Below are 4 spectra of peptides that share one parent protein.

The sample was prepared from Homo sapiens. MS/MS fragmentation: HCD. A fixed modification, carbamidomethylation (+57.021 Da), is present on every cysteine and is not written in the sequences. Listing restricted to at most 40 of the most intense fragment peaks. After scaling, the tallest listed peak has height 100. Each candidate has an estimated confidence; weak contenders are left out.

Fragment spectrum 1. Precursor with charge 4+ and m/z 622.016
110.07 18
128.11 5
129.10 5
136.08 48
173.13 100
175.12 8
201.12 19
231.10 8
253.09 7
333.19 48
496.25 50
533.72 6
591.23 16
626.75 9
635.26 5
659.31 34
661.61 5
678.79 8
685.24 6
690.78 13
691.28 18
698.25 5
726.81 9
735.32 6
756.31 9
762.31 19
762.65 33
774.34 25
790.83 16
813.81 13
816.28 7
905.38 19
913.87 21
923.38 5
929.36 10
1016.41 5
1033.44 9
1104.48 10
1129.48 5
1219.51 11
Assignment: TVDTSHEDMIHDAQMDYYGTR
Posterior probability: 99%
Ion assignments: y1 175.12, y3 333.19, y4 496.25, y5 659.31, y6 774.34, y7 905.38, y8 1033.44, y9 1104.48, y10 1219.51, y11 2+ 678.79, y12 2+ 735.32, y19 3+ 762.31, b2 201.12, b9 1016.41, b10 1129.48, b12 2+ 691.28, b13 2+ 726.81, b14 2+ 790.83, b16 2+ 913.87, a2 173.13, internal HD 253.09, imm. H 110.07, imm. Y 136.08, y19 3+ 13C 762.65

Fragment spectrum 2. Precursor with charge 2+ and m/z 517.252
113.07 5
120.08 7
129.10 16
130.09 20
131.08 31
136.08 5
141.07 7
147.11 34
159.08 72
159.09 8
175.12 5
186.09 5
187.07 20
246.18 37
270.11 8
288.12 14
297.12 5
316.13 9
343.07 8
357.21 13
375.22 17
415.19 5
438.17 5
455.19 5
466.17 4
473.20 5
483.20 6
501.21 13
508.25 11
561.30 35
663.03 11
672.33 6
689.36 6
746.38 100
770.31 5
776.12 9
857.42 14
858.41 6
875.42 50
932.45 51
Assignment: TGEGQWEVK
Posterior probability: 99%
Ion assignments: y1 147.11, y2 246.18, y3 375.22, y4 561.30, y5 689.36, y6 746.38, y7 875.42, y8 932.45, b2 159.08, b3 288.12, b5 473.20, y1-H2O 129.10, y1-NH3 130.09, y3-H2O 357.21, y5-NH3 672.33, y7-H2O 857.42, y7-NH3 858.41, b2-H2O 141.07, b3-H2O 270.11, b7-H2O 770.31, a2 131.08, p-H2O 2+ 508.25, internal GQ 186.09, internal GE 187.07, internal WE 316.13, internal WEV 415.19, internal EGQW 501.21, imm. W 159.09

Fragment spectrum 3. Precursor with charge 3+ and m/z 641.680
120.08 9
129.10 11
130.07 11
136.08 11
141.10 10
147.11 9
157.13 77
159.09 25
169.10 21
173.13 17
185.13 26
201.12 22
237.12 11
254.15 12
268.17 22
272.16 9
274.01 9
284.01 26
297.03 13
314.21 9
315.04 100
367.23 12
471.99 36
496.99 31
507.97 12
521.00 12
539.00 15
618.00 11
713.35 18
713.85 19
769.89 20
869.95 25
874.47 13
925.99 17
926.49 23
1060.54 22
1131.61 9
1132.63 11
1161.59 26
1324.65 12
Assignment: AISLLTYTGEGQWEVKK
Posterior probability: 99%
Ion assignments: y1 147.11, y7 874.47, y9 1060.54, y10 1161.59, y11 1324.65, y12 2+ 713.35, y13 2+ 769.89, y15 2+ 869.95, y16 2+ 926.49, y16 3+ 618.00, b2 185.13, b3 272.16, y1-H2O 129.10, b3-H2O 254.15, b4-H2O 367.23, a2 157.13, internal IS-CO 173.13, internal IS 201.12, internal ISL 314.21, imm. Y 136.08, imm. W 159.09, y12 2+ 13C 713.85

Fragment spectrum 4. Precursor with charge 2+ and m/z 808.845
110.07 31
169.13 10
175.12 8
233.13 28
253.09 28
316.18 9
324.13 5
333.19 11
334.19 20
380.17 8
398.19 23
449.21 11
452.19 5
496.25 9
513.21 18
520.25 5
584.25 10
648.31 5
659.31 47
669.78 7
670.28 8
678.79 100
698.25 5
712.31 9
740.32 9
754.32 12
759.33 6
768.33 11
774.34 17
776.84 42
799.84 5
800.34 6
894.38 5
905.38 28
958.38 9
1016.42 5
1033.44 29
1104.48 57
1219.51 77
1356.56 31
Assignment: M(+15.99)IHDAQMDYYGTR
Posterior probability: 99%
Ion assignments: y1 175.12, y3 333.19, y4 496.25, y5 659.31, y6 774.34, y7 905.38, y8 1033.44, y9 1104.48, y10 1219.51, y11 1356.56, y11 2+ 678.79, b3 398.19, b4 513.21, b5 584.25, b6 712.31, b8 958.38, y8-NH3 1016.42, y11-H2O 2+ 669.78, y11-NH3 2+ 670.28, b3-CH4SO 334.19, b3-H2O 380.17, b4-CH4SO 449.21, b5-CH4SO 520.25, b6-CH4SO 648.31, b8-CH4SO 894.38, a2 233.13, p-CH4SO 2+ 776.84, p-H2O 2+ 799.84, p-NH3 2+ 800.34, internal HD 253.09, internal HDA 324.13, internal HDAQ 452.19, imm. H 110.07

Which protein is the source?
Protein SEC13 homolog (SEC13, P55735).

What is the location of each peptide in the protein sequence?
TVDTSHEDMIHDAQMDYYGTR (7-27), MIHDAQMDYYGTR (15-27), AISLLTYTGEGQWEVKK (128-144), TGEGQWEVK (135-143).

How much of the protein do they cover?
38 of 322 residues (12%).